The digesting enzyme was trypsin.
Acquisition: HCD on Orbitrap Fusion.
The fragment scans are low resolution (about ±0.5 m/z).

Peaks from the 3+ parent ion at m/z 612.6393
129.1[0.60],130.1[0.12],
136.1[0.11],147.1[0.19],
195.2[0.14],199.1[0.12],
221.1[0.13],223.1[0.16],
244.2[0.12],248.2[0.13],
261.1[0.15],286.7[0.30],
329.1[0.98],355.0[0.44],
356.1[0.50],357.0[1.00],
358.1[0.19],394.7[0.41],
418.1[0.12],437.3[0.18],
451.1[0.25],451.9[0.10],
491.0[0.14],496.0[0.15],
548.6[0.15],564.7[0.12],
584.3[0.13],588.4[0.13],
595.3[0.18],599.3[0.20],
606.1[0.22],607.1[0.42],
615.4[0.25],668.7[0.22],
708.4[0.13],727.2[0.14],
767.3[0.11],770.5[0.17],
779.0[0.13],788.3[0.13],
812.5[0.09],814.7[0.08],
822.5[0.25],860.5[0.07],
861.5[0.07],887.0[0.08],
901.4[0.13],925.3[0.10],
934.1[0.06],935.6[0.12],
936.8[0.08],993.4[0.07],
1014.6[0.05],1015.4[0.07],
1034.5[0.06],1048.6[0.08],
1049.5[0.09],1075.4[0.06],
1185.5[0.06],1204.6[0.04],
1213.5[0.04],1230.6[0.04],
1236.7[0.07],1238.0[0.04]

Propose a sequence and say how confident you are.
HGHMHGMLINTPYVTK
Match confidence: almost certain, 99%

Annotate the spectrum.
{"y1-H2O": 129.1, "immonium Y": 136.1, "y1": 147.1, "b2": 195.2, "y2": 248.2, "b6++": 329.1, "y6++": 355.0, "b7++": 394.7, "b8++": 451.1, "b10++": 564.7, "b11++": 615.4, "y6": 708.4, "b7": 788.3, "y14-H2O++": 812.5, "y7": 822.5, "b8": 901.4, "y8": 935.6, "b9": 1014.6, "y9": 1048.6, "y11": 1236.7}

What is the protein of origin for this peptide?
acetyl-CoA carboxylase (LOC108715603, A0A1L8HZX3), residues 1652 to 1667.

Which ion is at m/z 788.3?
For m/z 788.3, the assignment is b7: the first 7 residues (HGHMHGM), charge 1+.